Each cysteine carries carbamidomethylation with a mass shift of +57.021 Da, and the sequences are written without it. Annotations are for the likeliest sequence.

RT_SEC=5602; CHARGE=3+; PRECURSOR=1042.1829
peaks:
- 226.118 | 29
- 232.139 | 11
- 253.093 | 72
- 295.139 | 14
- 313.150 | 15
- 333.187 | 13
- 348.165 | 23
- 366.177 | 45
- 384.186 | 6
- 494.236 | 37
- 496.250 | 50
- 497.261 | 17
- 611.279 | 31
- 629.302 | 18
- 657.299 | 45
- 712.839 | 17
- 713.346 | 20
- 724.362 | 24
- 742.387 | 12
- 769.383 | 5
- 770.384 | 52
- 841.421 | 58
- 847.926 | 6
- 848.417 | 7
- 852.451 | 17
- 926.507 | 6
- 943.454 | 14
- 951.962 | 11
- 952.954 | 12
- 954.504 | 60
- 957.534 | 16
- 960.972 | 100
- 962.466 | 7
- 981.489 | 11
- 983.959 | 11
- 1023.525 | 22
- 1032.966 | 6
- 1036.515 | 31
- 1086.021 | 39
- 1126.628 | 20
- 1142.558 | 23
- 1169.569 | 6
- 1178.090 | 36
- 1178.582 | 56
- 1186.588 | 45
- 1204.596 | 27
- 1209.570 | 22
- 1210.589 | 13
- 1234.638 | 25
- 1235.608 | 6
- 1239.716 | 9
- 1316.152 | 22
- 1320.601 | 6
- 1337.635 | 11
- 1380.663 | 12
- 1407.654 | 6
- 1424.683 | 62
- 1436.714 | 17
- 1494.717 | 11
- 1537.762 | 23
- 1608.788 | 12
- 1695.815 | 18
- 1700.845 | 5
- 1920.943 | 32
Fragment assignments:
232.139 → y2 +GR
333.187 → y3 +T
496.250 → y4 +Y
611.279 → y5 +D
724.362 → y6 +L
852.451 → y7 +K
981.489 → y8 +E
1209.570 → y10 +NN
1337.635 → y11 +Q
1424.683 → y12 +S
712.839 → y12++
1537.762 → y13 +I
769.383 → y13++
1608.788 → y14 +A
1695.815 → y15 +S
848.417 → y15++
1920.943 → y17 +PQ
960.972 → y17++
1086.021 → y19++ +SY
1142.558 → y20++ +I
1178.090 → y21++ +A
1234.638 → y22++ +L
1316.152 → y23++ +Y
1436.714 → y25++ +LQ
253.093 → b2 +HD
366.177 → b3 +L
494.236 → b4 +Q
657.299 → b5 +Y
770.384 → b6 +L
841.421 → b7 +A
954.504 → b8 +I
1204.596 → b10 +SY
1700.845 → b15
1320.601 → y11-NH3
1407.654 → y12-NH3
951.962 → y17-H2O++
1169.569 → y21-NH3++
348.165 → b3-H2O
1023.525 → b9-H2O
1186.588 → b10-H2O
629.302 → a5
742.387 → a6
926.507 → a8
1036.515 → parent-NH3+++
226.118 → PQ internal
295.139 → PQS-H2O internal
313.150 → PQS internal
384.186 → PQSA internal
713.346 → y12++ 13C
1178.582 → y21++ 13C
Possible identities:
  HDLQYLAISYPQSAISQNNEKLDYTGR: high, 99%
Modified residues: none; Molecular formula: C137H210N38O46; Mass error: +0.2 ppm; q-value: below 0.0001; Measured neutral mass: 3123.527 Da; Order not fixed by the main ion series: H1-D2, S9-Y10, P11-Q12, G26-R27

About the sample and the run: The sample analysed here came from Nematostella vectensis. The digestion used trypsin. Fragment spectra were generated by HCD and measured on Q Exactive.